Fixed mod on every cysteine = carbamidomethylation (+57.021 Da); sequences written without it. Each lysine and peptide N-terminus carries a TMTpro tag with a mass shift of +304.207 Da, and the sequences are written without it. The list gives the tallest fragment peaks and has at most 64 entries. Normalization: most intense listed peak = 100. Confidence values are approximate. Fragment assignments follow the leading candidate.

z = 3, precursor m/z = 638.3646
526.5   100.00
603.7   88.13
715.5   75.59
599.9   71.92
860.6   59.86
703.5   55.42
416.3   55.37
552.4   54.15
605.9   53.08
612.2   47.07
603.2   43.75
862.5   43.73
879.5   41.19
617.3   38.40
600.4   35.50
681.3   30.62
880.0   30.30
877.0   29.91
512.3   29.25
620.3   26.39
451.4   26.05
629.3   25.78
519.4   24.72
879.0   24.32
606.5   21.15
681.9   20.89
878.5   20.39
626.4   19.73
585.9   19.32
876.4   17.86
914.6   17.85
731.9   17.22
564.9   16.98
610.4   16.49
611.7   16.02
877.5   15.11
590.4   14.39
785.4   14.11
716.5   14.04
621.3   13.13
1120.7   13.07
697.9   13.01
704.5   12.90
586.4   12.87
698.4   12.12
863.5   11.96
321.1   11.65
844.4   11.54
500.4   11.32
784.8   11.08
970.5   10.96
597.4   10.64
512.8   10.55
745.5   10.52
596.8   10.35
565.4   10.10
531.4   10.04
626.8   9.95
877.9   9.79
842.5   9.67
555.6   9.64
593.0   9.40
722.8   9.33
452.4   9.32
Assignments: 451.4 is y(1) +K | 552.4 is y(2) +T | 715.5 is y(3) +Y | 862.5 is y(4) +F | 500.4 is y(5)++ +H | 605.9 is y(8)++ +PGG | 697.9 is y(10)++ +AL | 519.4 is b(2) +VD | 590.4 is b(3) +A | 703.5 is b(4) +L | 914.6 is b(7) +PGG | 526.5 is b(8)++ +H | 599.9 is b(9)++ +F | 681.3 is b(10)++ +Y | 731.9 is b(11)++ +T | 452.4 is y(1) iso1 | 704.5 is b(4) iso1 | 716.5 is y(3) iso1 | 863.5 is y(4) iso1
Possible peptides:
1. VDALPGGHFYTK | secure, 99%
Mods: only the fixed ones
Elemental formula: C77[13C]14H139N17[15N]4O23
Monoisotopic mass: 1912.0704 Da
Error: +0.8 ppm
Share of listed intensity explained: 40%
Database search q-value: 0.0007
Species: Streptomyces formicae

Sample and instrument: The sample under study is from Streptomyces formicae. The proteins underwent trypsin digestion. Measured on Orbitrap Eclipse (CID). MS2 resolution: low (0.5 m/z tolerance).